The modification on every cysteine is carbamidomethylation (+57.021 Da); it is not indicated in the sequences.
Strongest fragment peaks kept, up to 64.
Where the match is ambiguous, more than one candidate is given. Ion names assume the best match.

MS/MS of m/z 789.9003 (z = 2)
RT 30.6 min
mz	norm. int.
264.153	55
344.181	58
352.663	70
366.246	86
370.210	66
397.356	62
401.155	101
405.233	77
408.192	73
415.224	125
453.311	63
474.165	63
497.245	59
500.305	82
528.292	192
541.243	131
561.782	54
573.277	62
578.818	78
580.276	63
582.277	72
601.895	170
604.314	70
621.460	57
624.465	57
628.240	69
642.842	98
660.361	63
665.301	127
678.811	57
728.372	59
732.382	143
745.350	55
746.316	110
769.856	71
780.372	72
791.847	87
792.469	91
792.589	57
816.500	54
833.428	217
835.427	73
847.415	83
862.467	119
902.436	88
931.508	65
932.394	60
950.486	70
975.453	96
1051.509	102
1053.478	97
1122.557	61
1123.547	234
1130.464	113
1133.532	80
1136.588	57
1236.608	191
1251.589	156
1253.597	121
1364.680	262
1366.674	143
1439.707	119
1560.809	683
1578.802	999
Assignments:
* 561.78 = y9²⁺
* 604.31 = y5
* 728.37 = b6-H2O
* 732.38 = y6
* 833.43 = y7
* 847.42 = b7
* 1051.51 = y8
* 1122.56 = y9
* 1251.59 = y10
* 1364.68 = y11
* 1578.80 = p
Best candidate: ITIEAW[Dioxidation]TQCGLVR
Reliability: 90%
Explained intensity: 29%; Bonds covered: 7 of 12; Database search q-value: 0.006; Observed mass: 1577.786 Da; Residues the ladder does not order: I1-T2, C9-R13

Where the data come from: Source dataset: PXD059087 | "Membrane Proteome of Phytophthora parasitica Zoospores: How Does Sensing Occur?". Species: Phytophthora nicotianae. Sample conditions: material: zoospore cell body membrane fraction; time: zoospore stage; medium: V8 liquid medium, then 2% water agar for 7 days, zoospores released in water; extract: membrane-enriched (Mem-PER), SDS-PAGE gel band in-gel tryptic digest. Digestion of the proteins employed trypsin. Which instrument? timsTOF Pro.